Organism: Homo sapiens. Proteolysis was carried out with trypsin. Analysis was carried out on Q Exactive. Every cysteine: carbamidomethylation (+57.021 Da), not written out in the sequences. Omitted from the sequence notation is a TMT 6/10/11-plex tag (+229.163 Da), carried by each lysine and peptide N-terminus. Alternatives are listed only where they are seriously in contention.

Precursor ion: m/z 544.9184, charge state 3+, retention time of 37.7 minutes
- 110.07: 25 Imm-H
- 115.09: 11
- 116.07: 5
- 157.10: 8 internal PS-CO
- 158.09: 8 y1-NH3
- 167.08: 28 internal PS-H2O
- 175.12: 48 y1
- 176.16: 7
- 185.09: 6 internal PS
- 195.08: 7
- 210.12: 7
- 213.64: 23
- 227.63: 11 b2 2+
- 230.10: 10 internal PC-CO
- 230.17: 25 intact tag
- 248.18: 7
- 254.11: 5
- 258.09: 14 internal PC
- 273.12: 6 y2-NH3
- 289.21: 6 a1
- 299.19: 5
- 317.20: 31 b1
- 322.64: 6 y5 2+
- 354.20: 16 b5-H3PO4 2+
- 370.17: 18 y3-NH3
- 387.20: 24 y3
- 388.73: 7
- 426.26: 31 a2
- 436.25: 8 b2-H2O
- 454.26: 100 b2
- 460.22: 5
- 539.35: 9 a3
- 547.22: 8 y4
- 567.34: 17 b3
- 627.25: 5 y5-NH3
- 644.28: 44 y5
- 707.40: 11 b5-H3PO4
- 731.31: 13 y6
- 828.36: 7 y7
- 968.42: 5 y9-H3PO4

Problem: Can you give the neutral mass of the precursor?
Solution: 1631.733 Da, obtained as 3 × (m/z − 1.00728).

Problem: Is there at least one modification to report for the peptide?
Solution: Yes. On the peptide: phosphorylation on S5.

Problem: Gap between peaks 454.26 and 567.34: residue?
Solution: The step is 113.08; leucine or isoleucine (L/I) has residue mass 113.08 and matches it.

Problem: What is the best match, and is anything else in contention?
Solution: SHIAS(ph)PSPCPDR
Confidence: 99%

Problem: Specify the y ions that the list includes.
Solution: y1, y3, y4, y5, y6 and y7.

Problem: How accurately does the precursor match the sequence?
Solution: +0.2 ppm, based on a calculated m/z of 544.9183.